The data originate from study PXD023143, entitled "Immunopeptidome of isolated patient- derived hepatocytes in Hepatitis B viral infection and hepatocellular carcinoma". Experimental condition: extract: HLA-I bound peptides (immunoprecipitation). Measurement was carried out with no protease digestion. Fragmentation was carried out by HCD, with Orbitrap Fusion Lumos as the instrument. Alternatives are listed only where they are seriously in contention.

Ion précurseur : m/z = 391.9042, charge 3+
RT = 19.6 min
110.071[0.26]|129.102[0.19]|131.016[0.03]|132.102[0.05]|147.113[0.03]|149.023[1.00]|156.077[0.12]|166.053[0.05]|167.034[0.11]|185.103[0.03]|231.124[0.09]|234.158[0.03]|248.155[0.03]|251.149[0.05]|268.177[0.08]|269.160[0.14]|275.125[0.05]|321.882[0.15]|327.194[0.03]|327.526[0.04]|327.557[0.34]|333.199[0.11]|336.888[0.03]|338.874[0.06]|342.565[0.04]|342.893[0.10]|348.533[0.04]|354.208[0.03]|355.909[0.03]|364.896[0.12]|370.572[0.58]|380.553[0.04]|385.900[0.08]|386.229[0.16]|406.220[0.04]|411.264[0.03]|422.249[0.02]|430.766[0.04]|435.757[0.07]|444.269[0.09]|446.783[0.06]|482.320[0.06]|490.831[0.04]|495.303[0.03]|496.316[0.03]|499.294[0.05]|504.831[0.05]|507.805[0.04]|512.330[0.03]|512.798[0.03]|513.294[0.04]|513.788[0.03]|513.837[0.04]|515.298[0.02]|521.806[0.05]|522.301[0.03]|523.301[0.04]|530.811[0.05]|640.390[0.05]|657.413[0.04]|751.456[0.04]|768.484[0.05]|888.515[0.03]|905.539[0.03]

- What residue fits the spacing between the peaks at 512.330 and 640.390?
  Difference 128.060, in line with glutamine (Q) (residue mass 128.059).

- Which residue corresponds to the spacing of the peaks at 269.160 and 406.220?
  The spacing comes out at 137.060. That corresponds to histidine (H), residue mass 137.059.

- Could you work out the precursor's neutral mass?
  1172.691 Da, i.e. (m/z − 1.00728) × 3.

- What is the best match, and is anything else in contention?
  KRVQQKHHL
Certainty: 0.99

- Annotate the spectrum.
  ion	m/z
Imm-H	110.07
prec-NH3+++	386.23
y2	269.16
b7-H2O++	444.27
prec-H2O+++	385.90
b2-NH3	268.18
y2-H2O	251.15
b8++	521.81
b6	768.48
b5	640.39
y1	132.10
b6-NH3	751.46
b8-NH3++	513.29
y3	406.22
y8++	523.30
b4-NH3	495.30
b4	512.33
b7	905.54
b8-H2O++	512.80
b7-NH3	888.52
b4-NH3++	248.16

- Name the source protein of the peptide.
  Transcription factor MafB (MAFB, Q9Y5Q3), residues 258 to 266.